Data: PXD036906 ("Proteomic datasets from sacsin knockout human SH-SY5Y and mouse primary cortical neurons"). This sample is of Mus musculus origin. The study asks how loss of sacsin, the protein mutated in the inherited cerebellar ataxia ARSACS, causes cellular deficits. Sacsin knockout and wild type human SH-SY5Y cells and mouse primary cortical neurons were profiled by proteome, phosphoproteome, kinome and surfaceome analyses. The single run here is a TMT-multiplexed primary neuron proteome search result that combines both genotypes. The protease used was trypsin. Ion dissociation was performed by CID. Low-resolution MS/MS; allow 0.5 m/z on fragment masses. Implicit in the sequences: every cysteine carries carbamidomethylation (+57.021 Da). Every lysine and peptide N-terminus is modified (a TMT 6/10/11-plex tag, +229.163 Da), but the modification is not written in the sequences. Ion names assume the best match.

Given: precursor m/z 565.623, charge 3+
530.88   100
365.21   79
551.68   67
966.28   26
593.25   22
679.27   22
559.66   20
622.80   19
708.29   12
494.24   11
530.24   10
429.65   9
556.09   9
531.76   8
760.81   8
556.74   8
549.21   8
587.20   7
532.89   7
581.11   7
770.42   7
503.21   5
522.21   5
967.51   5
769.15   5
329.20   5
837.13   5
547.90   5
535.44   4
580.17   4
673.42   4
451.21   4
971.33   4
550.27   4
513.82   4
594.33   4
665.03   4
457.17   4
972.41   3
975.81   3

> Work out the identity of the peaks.
y3 at 451.21, y4 at 522.21, y5 at 593.25, y6 at 708.29, y8 at 966.28, b4++ at 365.21, b5++ at 429.65, b6++ at 494.24, b7++ at 551.68, b8++ at 587.20, b9++ at 622.80, b10++ at 679.27, b11++ at 760.81, p-H2O+++ at 559.66, y5 isotope at 594.33

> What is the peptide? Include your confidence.
REVDEEDAALYR (high)

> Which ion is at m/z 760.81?
The identity of the m/z 760.81 peak is b11++: the first 11 residues (REVDEEDAALY), charge 2+.

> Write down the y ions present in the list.
y3, y4, y5, y6 and y8.